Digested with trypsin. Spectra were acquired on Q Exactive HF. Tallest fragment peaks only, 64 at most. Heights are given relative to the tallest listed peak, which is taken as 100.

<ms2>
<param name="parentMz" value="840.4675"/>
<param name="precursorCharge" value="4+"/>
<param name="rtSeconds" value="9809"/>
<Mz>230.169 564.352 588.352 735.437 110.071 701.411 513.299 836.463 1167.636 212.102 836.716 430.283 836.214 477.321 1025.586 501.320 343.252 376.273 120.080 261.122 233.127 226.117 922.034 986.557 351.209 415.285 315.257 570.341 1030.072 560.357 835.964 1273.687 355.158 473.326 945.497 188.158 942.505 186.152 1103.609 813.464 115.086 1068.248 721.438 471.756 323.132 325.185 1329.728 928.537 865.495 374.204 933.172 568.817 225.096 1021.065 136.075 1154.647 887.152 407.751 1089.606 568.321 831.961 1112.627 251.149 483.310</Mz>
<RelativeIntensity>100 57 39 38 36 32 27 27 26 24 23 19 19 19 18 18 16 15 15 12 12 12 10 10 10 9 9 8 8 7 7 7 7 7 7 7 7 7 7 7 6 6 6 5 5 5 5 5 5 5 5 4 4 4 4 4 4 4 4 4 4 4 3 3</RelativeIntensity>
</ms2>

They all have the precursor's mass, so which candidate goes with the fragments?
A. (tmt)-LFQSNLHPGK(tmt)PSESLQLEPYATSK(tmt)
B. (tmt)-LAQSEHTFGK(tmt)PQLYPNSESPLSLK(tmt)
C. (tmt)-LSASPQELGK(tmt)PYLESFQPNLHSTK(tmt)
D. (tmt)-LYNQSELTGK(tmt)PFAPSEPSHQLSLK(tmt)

Answer: C
Matched fragment ions of the b and y series: 3 for A, 3 for B, 25 for C and 2 for D.

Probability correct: 0.99
Fragment ions: 110.07 imm H, 120.08 imm F, 136.08 imm Y, 212.10 int PN, 225.10 int HS, 226.12 int PQ, 230.17 tag ion, 233.13 int PY-CO, 251.15 int LH, 261.12 int PY, 315.26 a1, 325.19 int PNL, 343.25 b1, 351.21 y4 2+, 355.16 int PQE, 374.20 int PYL, 376.27 y1, 407.75 y5 2+, 415.29 int GK(tmt), 430.28 b2, 473.33 a3, 477.32 y2, 483.31 b3-H2O, 501.32 b3, 513.30 y7 2+, 560.36 a4, 564.35 y3, 568.32 y8-H2O 2+, 568.82 y8-NH3 2+, 570.34 b4-H2O, 588.35 b4, 701.41 y4, 735.44 b10 2+, 813.46 b6, 835.96 prec-H2O 4+, 836.21 prec-NH3 4+, 836.46 prec-NH3 4+ isotope, 836.72 prec-NH3 4+ 2nd isotope, 865.50 b12 2+, 922.03 b13 2+, 928.54 y6, 942.51 b7, 945.50 y14 2+, 986.56 b14 2+, 1021.07 b15-H2O 2+, 1025.59 y7, 1030.07 b15 2+, 1103.61 b16 2+, 1167.64 b17 2+, 1273.69 y18 2+, 1329.73 b20 2+